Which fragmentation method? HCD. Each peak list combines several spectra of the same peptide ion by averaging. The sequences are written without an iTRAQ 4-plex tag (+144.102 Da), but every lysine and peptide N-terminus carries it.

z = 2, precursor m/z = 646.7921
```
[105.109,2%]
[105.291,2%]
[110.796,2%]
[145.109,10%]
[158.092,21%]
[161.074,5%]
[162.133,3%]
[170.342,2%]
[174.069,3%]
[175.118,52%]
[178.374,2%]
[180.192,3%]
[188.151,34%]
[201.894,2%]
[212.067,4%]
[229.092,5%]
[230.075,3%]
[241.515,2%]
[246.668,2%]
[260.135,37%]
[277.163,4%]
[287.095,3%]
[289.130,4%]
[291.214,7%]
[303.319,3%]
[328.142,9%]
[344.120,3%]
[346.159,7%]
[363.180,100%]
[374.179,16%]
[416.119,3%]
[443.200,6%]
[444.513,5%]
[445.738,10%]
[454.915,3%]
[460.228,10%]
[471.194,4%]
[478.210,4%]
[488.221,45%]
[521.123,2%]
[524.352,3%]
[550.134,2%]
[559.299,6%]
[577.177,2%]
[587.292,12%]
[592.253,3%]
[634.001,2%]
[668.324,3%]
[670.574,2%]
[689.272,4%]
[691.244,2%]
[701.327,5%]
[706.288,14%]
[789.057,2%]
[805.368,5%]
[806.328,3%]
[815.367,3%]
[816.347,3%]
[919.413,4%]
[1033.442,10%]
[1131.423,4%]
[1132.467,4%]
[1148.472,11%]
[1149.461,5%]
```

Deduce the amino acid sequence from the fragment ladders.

The precursor at m/z 646.7921 with charge 2+ has a neutral mass of 1291.570 Da.

In the y series, reading runs from the C-terminus and begins at water plus a proton (19.018):
y1 175.118: +156.100 = R
y3 363.180: +188.062 = a gap (could be G + M, or S + T, in either order)
y4 478.210: +115.030 = D
y5 592.253: +114.043 = N
y6 706.288: +114.035 = N
y7 805.368: +99.080 = V
y8 919.413: +114.045 = N
y9 1033.442: +114.029 = N
Gap from the last y ion to MH+: 259.13 = D with the terminal +144.10

b ladder, starting at 1.007 for a proton, read from the N-terminus:
b1 260.135: +259.128 = D with the terminal +144.10
b2 374.179: +114.044 = N
b3 488.221: +114.042 = N
b4 587.292: +99.071 = V
b5 701.327: +114.035 = N
b6 815.367: +114.040 = N

These singly charged ions give only part of the sequence: DNNVNND(188.062 Da)R.

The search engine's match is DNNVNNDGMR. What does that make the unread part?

188.062: GM, 188.062 by calculation
Calculated mass 1291.570 Da; observed 1291.570 Da.

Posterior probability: 99%
Ions assigned: 145.109 intact tag, 158.092 y1-NH3, 175.118 y1, 229.092 int NN, 230.075 int ND, 260.135 b1, 287.095 int NDG, 289.130 y2-NH3, 344.120 int NND, 346.159 y3-NH3, 363.180 y3, 374.179 b2, 460.228 a3, 471.194 b3-NH3, 478.210 y4, 488.221 b3, 559.299 a4, 587.292 b4, 592.253 y5, 689.272 y6-NH3, 701.327 b5, 706.288 y6, 805.368 y7, 815.367 b6, 919.413 y8, 1033.442 y9